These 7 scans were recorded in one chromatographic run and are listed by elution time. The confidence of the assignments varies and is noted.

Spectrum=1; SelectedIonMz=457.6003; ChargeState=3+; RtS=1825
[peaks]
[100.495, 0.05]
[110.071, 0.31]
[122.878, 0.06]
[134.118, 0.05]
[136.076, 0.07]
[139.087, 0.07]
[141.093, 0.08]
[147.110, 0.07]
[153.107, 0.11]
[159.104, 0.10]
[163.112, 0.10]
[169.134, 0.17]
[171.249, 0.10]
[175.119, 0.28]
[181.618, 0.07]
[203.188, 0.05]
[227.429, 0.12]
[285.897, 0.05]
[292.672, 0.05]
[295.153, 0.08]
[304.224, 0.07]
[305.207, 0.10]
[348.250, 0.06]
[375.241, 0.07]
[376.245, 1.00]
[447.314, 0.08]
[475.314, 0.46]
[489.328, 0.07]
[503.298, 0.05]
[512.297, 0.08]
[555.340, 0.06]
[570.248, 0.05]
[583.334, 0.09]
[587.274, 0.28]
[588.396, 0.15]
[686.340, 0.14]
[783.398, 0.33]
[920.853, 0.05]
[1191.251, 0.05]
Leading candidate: [+304.2054]-AVLPVTC[+71.0371]HR, probability 75%
Fragment annotation:
175.119: y1
587.274: y4
686.340: y5
783.398: y6
376.245: b1
475.314: b2
588.396: b3
295.153: y2-NH3
570.248: y4-NH3
348.250: a1
447.314: a2
110.071: Imm-H

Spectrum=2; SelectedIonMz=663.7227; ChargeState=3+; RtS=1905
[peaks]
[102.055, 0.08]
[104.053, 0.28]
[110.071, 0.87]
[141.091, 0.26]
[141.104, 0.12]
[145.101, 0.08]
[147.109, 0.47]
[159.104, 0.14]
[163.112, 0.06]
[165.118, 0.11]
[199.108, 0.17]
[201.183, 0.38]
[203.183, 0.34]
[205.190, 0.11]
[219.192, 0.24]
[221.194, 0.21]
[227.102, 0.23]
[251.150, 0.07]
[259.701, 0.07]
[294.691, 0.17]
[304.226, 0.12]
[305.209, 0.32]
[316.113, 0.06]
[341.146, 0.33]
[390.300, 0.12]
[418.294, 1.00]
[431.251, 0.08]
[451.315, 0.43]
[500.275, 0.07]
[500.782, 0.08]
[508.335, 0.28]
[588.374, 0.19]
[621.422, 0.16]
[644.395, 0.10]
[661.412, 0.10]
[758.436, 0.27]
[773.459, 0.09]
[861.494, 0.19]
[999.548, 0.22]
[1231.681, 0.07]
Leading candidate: K[+304.2054]LDEAVAEAHLGK[+304.2054], probability 55%; alternatively [+304.2054]-KLDEAVAEAHLGK[+304.2054], probability 30%
Fragment annotation (top candidate):
451.315: y1
508.335: y2
621.422: y3
661.412: b3
861.494: b5
431.251: b5++
1231.681: b9
644.395: b3-NH3
316.113: int. DEA
102.055: Imm-E
110.071: Imm-H
305.209: whole tag

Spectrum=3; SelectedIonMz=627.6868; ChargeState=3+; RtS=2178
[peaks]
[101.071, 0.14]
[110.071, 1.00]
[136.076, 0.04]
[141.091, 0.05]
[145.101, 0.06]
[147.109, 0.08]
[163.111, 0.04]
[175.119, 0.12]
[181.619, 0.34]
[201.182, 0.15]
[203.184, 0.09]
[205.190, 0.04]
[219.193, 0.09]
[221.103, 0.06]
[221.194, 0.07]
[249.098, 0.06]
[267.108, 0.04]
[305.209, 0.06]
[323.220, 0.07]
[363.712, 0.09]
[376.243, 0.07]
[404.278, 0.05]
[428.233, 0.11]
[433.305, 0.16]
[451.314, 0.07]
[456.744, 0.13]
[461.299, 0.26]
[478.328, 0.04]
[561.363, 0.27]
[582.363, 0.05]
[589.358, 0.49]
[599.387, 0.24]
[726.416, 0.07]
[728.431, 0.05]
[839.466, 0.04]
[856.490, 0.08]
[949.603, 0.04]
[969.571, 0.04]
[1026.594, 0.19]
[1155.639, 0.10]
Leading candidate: no reliable match

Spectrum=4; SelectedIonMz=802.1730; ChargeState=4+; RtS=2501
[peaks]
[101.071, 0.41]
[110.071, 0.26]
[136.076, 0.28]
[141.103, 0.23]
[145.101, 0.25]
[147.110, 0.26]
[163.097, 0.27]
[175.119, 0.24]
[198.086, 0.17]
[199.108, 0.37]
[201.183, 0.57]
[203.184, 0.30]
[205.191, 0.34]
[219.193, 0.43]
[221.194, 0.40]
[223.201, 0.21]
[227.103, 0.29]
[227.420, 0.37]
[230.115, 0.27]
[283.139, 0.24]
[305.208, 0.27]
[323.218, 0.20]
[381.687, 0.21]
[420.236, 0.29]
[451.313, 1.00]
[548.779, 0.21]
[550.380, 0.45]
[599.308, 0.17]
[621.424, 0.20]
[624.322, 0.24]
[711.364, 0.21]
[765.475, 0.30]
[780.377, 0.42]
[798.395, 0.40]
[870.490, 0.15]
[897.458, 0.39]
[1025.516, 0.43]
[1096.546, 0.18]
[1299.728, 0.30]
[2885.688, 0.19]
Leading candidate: [+304.2054]-N[+0.9840]GFSSVQATQLQTTQSVEGATGSAVK[+304.2054], probability 90%
Fragment annotation:
451.313: y1
550.380: y2
621.424: y3
765.475: y5
420.236: b1
624.322: b3
711.364: b4
798.395: b5
897.458: b6
1025.516: b7
1096.546: b8
780.377: b5-H2O
101.071: Imm-Q

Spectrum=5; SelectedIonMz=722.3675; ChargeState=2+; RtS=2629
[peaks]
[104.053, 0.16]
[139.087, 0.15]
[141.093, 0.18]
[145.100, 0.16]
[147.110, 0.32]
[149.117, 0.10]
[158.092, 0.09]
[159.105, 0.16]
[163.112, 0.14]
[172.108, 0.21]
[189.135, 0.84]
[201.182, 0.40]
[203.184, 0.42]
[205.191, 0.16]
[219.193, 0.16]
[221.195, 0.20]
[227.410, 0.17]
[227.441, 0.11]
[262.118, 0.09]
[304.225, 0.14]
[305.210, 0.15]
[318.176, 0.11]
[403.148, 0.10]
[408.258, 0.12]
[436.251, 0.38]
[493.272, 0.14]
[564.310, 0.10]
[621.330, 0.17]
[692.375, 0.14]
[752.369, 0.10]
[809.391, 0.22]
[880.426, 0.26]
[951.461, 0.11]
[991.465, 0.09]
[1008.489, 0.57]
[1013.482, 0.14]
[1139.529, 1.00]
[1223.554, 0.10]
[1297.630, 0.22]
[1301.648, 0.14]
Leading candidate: [+304.2054]-MGAGMGFGLER[+14.0157], probability 70%; alternatively [+304.2054]-MGAGMGFGLE[+14.0157]R, probability 20%
Fragment annotation (top candidate):
189.135: y1
318.176: y2
692.375: y6
880.426: y8
951.461: y9
1008.489: y10
436.251: b1
493.272: b2
564.310: b3
621.330: b4
752.369: b5
809.391: b6
1013.482: b8
172.108: y1-NH3
991.465: y10-NH3
408.258: a1
262.118: int. GFG
104.053: Imm-M
305.210: whole tag

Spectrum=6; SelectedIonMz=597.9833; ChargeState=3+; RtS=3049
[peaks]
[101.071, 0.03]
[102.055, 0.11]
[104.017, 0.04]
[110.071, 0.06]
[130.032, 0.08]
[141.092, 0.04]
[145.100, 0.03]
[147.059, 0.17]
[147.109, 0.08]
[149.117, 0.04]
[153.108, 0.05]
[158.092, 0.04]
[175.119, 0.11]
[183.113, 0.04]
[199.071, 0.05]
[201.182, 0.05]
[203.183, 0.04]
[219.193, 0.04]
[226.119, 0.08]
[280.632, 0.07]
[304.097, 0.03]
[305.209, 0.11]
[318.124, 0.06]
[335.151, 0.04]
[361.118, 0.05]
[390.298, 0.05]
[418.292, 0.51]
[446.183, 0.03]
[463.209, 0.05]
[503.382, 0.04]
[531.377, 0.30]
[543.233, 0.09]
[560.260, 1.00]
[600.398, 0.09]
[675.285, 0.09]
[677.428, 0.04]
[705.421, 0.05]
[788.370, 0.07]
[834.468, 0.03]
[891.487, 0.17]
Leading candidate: [+304.2054]-LLC[+71.0371]EGLLDPQC[+57.0215]R, probability 90%
Fragment annotation:
175.119: y1
335.151: y2
463.209: y3
560.260: y4
280.632: y4++
675.285: y5
788.370: y6
418.292: b1
531.377: b2
705.421: b3
834.468: b4
891.487: b5
158.092: y1-NH3
318.124: y2-NH3
446.183: y3-NH3
543.233: y4-NH3
390.298: a1
503.382: a2
677.428: a3
226.119: int. PQ
304.097: int. C[+71.0371]E
361.118: int. C[+71.0371]EG
101.071: Imm-Q
102.055: Imm-E
305.209: whole tag

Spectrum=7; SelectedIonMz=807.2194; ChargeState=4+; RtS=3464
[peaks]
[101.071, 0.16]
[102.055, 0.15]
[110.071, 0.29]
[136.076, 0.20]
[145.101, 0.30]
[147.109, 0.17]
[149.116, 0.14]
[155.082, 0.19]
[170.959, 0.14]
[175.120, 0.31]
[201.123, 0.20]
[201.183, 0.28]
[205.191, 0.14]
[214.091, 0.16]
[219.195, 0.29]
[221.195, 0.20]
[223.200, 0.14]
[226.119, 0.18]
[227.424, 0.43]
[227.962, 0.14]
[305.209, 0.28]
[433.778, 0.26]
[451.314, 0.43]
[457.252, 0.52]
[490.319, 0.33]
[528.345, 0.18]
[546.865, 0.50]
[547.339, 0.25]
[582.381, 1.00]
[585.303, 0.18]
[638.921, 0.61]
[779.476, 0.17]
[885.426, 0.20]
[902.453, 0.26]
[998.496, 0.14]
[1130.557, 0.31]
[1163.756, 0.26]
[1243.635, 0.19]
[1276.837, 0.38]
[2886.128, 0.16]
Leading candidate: [+304.2054]-K[+304.2054]EILALPPTGPGSLLDLW[+31.9898]VQPQGR, probability 40%
Fragment annotation:
175.120: y1
457.252: y4
585.303: y5
902.453: y7
1130.557: y9
1243.635: y10
433.778: b2++
490.319: b3++
546.865: b4++
1163.756: b5
582.381: b5++
1276.837: b6
638.921: b6++
885.426: y7-NH3
998.496: y8-NH3
155.082: int. GP
201.123: int. SL
226.119: int. QP
101.071: Imm-Q
102.055: Imm-E
305.209: whole tag

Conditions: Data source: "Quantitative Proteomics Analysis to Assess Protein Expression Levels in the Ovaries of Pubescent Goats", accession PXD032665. The analysed material came from Capra hircus. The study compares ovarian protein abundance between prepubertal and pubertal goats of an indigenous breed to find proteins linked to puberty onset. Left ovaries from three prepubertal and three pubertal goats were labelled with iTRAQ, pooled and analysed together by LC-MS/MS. The sample: strain: Anhui white goat; material: ovary; itraq mix: prepubertal and pubertal ovaries. Enzyme: trypsin. Which instrument? Q Exactive HF.